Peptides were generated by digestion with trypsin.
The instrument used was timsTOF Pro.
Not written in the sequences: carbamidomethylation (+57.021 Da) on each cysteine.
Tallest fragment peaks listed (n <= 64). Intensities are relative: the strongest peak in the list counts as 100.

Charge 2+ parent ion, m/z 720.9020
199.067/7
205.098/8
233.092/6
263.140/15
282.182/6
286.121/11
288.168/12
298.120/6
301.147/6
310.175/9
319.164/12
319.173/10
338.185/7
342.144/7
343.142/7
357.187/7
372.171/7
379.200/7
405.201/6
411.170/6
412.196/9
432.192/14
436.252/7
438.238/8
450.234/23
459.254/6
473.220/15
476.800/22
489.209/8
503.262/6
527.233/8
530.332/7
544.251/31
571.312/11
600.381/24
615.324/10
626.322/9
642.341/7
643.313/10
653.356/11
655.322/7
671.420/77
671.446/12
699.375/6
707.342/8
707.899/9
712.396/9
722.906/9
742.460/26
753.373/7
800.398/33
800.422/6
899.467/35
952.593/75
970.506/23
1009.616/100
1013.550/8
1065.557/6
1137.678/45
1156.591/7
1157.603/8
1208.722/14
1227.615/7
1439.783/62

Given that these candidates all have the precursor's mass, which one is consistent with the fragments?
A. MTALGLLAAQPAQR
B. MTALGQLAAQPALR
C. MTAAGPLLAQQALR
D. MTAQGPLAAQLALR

D (MTAQGPLAAQLALR). Number of matched b and y ions: 3 for A, 3 for B, 6 for C and 11 for D.

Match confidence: very high, 99%
Annotation: 600.381 = y5, 671.420 = y6 +A, 742.460 = y7 +A, 952.593 = y9 +PL, 476.800 = y9++, 1009.616 = y10 +G, 1137.678 = y11 +Q, 1208.722 = y12 +A, 233.092 = b2 +MT, 432.192 = b4 +AQ, 489.209 = b5 +G, 286.121 = b3-H2O, 753.373 = b8-NH3, 1065.557 = b11-NH3, 205.098 = a2, 712.396 = precursor-NH3++, 282.182 = int. PLA
Likely interfering peptide: NTAWAVFGQASYK, charge 2, m/z 721.86; its peaks: 310.175 = y2, 544.251 = b5, 800.398 = y7, 899.467 = y8, 970.506 = y9, 1227.615 = y11